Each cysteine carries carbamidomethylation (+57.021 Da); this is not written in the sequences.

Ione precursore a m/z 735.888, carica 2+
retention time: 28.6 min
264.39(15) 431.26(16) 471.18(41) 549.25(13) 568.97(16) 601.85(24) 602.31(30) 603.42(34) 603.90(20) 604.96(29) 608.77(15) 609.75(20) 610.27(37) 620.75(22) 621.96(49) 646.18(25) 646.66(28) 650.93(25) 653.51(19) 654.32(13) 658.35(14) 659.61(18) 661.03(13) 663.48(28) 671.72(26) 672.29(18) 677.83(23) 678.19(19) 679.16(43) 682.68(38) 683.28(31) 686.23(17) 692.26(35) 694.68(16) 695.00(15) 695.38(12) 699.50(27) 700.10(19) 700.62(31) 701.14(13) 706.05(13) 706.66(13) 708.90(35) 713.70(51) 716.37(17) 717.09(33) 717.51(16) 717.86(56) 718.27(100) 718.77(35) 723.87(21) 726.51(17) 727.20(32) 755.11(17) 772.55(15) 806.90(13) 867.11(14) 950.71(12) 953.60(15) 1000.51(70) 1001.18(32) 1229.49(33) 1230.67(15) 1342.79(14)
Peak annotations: 658.35 -> y(6), 772.55 -> y(7), 1000.51 -> y(10), 1229.49 -> y(13), 1342.79 -> y(14), 671.72 -> y(14) 2+, 471.18 -> b(5), 699.50 -> b(8), 727.20 -> parent-H2O 2+, 1230.67 -> y(13) M+1
Sequence: KLGGDGGNNGVVVER
Reliability: 0.90
Modifications: none
Molecular formula: C60H103N21O22
Explained intensity: 18%
Order not shown by the fragments: G3-D5, G6-N8, G10-R15

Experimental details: Biological source: Arabidopsis thaliana. Seedlings grown 12 days on Cu-sufficient or Cu-deficient plates; TST-AGO1 complexes purified on Strep-Tactin XT; short SDS-PAGE, in-gel trypsin digestion, C18 desalting; nanoLC C18 60 min gradient, Orbitrap Fusion positive DDA Top50 with CID ion-trap MS/MS. Recorded for this sample: strain: Col-0; material: seedlings; time: 12 days growth; extract: Strep-Tactin affinity purification of TST-AGO1 complexes. Proteins were cut into peptides with trypsin. Mass spectrometer Orbitrap Fusion, fragmentation CID. Fragment masses are of low resolution, good to about 0.5 m/z.